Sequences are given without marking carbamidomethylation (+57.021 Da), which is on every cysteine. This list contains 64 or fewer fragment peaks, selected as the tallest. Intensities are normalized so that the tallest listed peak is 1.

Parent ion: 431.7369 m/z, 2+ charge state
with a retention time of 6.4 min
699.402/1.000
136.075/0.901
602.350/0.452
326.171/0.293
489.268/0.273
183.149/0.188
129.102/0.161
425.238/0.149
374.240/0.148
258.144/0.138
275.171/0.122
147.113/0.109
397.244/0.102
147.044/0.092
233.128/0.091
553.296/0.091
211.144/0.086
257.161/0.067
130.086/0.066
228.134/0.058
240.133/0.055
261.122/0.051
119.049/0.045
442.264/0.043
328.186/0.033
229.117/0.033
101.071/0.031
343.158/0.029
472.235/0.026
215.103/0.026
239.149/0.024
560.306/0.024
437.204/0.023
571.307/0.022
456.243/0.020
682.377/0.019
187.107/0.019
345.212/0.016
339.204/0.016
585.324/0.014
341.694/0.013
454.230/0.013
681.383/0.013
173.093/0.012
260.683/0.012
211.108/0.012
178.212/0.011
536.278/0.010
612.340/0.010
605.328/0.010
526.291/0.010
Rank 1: YPLDVQK
Conf.: almost certain, 99%
Modified residues: none | Chemical formula: C40H63N9O12 | Precursor mass error: -0.4 ppm | Cleavages seen: 6 of 6 | Neutral mass: 861.459 Da | Order not fixed by the main ion series: none
Assignments: 147.11 -> y1; 275.17 -> y2; 374.24 -> y3; 489.27 -> y4; 602.35 -> y5; 699.40 -> y6; 261.12 -> b2; 129.10 -> y1-H2O; 130.09 -> y1-NH3; 257.16 -> y2-H2O; 258.14 -> y2-NH3; 472.24 -> y4-NH3; 585.32 -> y5-NH3; 682.38 -> y6-NH3; 341.69 -> y6-NH3²⁺; 233.13 -> a2; 183.15 -> internal PL-CO; 187.11 -> internal DV-CO; 211.14 -> internal PL; 215.10 -> internal DV; 228.13 -> internal VQ; 229.12 -> internal LD; 326.17 -> internal PLD; 328.19 -> internal LDV; 343.16 -> internal DVQ; 425.24 -> internal PLDV; 456.24 -> internal LDVQ; 553.30 -> internal PLDVQ; 101.07 -> imm Q; 136.08 -> imm Y

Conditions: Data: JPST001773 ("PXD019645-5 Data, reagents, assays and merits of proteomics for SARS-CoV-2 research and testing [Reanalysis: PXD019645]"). Digestion protease: trypsin. The experiment used Orbitrap Fusion Lumos as its mass spectrometer.